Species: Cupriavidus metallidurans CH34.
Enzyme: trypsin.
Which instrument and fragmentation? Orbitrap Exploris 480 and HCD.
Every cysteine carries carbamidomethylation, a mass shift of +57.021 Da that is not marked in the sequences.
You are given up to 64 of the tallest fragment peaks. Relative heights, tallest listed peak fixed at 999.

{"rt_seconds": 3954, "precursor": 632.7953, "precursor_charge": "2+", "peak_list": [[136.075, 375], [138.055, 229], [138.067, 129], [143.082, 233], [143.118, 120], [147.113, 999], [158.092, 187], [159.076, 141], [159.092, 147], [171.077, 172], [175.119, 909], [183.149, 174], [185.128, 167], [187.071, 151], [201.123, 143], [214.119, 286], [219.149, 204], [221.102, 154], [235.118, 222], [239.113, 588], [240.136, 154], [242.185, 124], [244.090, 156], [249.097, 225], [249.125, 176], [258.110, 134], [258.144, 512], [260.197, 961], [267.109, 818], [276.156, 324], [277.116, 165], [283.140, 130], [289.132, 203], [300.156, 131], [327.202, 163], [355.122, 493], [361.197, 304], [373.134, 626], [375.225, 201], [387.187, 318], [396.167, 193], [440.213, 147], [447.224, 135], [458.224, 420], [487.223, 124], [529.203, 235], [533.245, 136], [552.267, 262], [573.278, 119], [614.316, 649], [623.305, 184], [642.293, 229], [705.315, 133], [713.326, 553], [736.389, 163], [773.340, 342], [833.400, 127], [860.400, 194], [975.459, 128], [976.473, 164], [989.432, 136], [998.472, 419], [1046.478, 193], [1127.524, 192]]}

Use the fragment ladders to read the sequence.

Precursor m/z 632.7953, charge 2+, neutral mass 1263.576 Da.

From a start of water plus a proton (19.018), the y ions read from the C-terminal end:
y1 147.113: +128.095 = K
y2 276.156: +129.043 = E
y4 552.267: +276.111 = a gap consistent with E + F
y5 623.305: +71.038 = A
y6 736.389: +113.084 = L/I
y8 998.472: +262.083 = a gap consistent with D + F, or M + M
y9 1127.524: +129.052 = E
Last y -> MH+ (whole peptide): 137.06 = H

b ladder from the N-terminus, baseline proton = 1.007:
b2 267.109: +266.102 = a gap consistent with E + H
b4 529.203: +262.094 = a gap consistent with D + F, or M + M
b5 642.293: +113.090 = L/I
b6 713.326: +71.033 = A
b7 860.400: +147.074 = F
b8 989.432: +129.032 = E
From the last b ion up to MH+ less water: 257.14 = a gap consistent with E + K, or R + T

Putting the steps together: HE(262.094 Da)LAFEEK. This is not a full sequence. Leu and Ile weigh the same, so both are written L.

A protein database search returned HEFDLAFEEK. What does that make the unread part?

262.094: FD, 262.095 by calculation
Whole peptide: calculated 1263.577 Da, measured 1263.576.

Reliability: secure, 99%
Peak assignments: y1 = 147.113; y2 = 276.156; y4 = 552.267; y5 = 623.305; y6 = 736.389; y8 = 998.472; y9 = 1127.524; b2 = 267.109; b4 = 529.203; b5 = 642.293; b6 = 713.326; b7 = 860.400; b8 = 989.432; y2-H2O = 258.144; y3-H2O = 387.187; y7-H2O = 833.400; b2-H2O = 249.097; b3-H2O = 396.167; a2 = 239.113; int DLA = 300.156; int FDLA = 447.224